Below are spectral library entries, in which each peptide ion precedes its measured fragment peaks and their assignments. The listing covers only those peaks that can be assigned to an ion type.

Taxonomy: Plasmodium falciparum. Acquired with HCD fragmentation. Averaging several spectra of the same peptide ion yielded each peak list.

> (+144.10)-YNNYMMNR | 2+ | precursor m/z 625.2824
136.076 (I=35) = imm(Y)
145.109 (I=37) = tag ion
158.092 (I=12) = y_1-NH3+
272.136 (I=12) = y_2-NH3+
308.172 (I=13) = b_1+
392.155 (I=15) = int NNY
420.203 (I=24) = y_3+
508.263 (I=16) = a_3+
536.258 (I=65) = b_3+
551.243 (I=51) = y_4+
616.274 (I=14) = parent-H2O++
616.769 (I=100) = parent-NH3++
671.326 (I=34) = a_4+
699.321 (I=62) = b_4+
714.305 (I=41) = y_5+
828.348 (I=39) = y_6+
830.360 (I=31) = b_5+
925.360 (I=14) = y_7-NH3+
942.391 (I=90) = y_7+
How sure: 99%

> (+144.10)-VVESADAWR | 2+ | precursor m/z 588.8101
145.109 (I=75) = tag ion
158.093 (I=10) = y_1-NH3+
159.092 (I=22) = imm(W)
175.119 (I=52) = y_1+
201.124 (I=10) = int VE-CO
216.183 (I=23) = a_1+
229.119 (I=6) = int VE
244.178 (I=34) = b_1+
343.247 (I=12) = b_2+
344.172 (I=13) = y_2-NH3+
361.200 (I=5) = y_2+
415.211 (I=4) = y_3-NH3+
432.236 (I=91) = y_3+
454.280 (I=12) = b_3-H2O+
472.289 (I=22) = b_3+
559.325 (I=8) = b_4+
579.803 (I=5) = parent-H2O++
618.301 (I=10) = y_5+
705.333 (I=43) = y_6+
745.387 (I=33) = b_6+
834.376 (I=39) = y_7+
933.445 (I=100) = y_8+
How sure: 99%